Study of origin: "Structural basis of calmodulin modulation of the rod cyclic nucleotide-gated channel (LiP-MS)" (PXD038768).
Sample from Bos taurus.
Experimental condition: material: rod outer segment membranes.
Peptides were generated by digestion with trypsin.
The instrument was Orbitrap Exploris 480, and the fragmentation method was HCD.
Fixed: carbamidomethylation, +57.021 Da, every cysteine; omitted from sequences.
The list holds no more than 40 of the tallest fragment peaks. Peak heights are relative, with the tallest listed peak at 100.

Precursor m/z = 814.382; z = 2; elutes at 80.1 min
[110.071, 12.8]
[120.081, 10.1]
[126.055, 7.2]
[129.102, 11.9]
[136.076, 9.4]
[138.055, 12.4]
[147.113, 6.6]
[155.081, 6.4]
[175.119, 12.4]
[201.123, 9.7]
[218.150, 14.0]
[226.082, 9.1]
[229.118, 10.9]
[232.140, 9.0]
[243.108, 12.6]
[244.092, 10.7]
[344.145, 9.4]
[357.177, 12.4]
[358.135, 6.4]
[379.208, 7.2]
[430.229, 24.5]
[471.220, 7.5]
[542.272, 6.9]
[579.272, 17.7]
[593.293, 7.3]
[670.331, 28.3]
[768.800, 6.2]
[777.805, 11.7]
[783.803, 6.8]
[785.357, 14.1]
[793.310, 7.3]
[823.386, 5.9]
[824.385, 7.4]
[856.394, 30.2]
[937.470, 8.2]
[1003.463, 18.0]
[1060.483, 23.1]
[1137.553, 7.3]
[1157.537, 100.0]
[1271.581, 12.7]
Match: LDQNPGFADQYFGR 99%
Chemical formula: C73H102N20O23
Calculated monoisotopic mass: 1626.7427 Da
Explained intensity: 68%
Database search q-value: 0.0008
Protein match: Rod cGMP-specific 3',5'-cyclic phosphodiesterase subunit beta (PDE6B, P23439)
Precursor neutral mass: 1626.749 Da
Specificity: one end was not made by the enzyme
Residues whose order the peaks leave open: L1-D2
Assigned peaks:
120.081	F immonium
136.076	Y immonium
155.081	int(PG)
175.119	y1
201.123	a2
229.118	b2
232.140	y2
243.108	int(QN)
244.092	int(DQ)
357.177	b3
358.135	int(DQN)
379.208	y3
471.220	b4
542.272	y4
579.272	y10++
670.331	y5
785.357	y6
856.394	y7
1003.463	y8
1060.483	y9
1157.537	y10
1271.581	y11